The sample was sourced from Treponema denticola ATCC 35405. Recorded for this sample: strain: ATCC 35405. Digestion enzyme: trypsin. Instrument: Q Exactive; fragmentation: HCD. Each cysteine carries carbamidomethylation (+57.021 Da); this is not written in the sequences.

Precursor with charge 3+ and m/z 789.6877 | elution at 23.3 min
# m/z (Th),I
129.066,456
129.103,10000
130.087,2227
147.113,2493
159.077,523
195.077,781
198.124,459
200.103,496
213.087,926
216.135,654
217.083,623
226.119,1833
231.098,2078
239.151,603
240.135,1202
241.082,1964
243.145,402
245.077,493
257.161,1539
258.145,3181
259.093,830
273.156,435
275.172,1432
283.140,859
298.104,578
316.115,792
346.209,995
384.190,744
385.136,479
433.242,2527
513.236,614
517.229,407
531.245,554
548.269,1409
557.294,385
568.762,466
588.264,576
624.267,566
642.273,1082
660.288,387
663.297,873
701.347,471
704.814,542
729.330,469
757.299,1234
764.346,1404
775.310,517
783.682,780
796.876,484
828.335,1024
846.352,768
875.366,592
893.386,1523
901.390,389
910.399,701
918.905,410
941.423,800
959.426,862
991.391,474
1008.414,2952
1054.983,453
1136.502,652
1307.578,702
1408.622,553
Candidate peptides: {"EEGSKEDALTGNKDETDDSAQK": "99%"}
Chemical formula: C93H151N27O45; Mass error: +2.3 ppm; Share of listed intensity explained: 85%; Bonds covered: 18 of 21; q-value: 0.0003; Protein: Protein RecA (recA, P62221); Protein positions: 371-392; Neutral mass: 2366.041 Da; Order not shown by the fragments: S4-K5, G11-N12
Peak labels: 129.103 = y1-H2O, 258.145 = y2-NH3, 1008.414 = y9, 433.242 = y4, 147.113 = y1, 130.087 = y1-NH3, 231.098 = a2, 241.082 = b2-H2O, 257.161 = y2-H2O, 893.386 = y8, 275.172 = y2, 548.269 = y5, 764.346 = y7, 757.299 = b7-H2O, 642.273 = b6-H2O, 828.335 = b8-H2O, 346.209 = y3, 663.297 = y6, 959.426 = b9, 259.093 = b2, 941.423 = b9-H2O, 316.115 = b3, 783.682 = parent-H2O+++, 846.352 = b8, 1307.578 = y12, 910.399 = b17++, 216.135 = int(SK), 1136.502 = y10, 217.083 = int(TD), 513.236 = b5-H2O, 298.104 = b3-H2O, 531.245 = b5, 1408.622 = y13, 704.814 = y13++, 159.077 = int(TG), 775.310 = b7, 200.103 = int(AQ), 245.077 = int(ED), 796.876 = y15++, 385.136 = b4-H2O, 991.391 = y9-NH3, 729.330 = b14-NH3++, 568.762 = y10++, 198.124 = int(SK-H2O), 1054.983 = y20++, 273.156 = int(GSK), 918.905 = y17++, 243.145 = int(NK), 901.390 = b17-H2O++, 660.288 = b6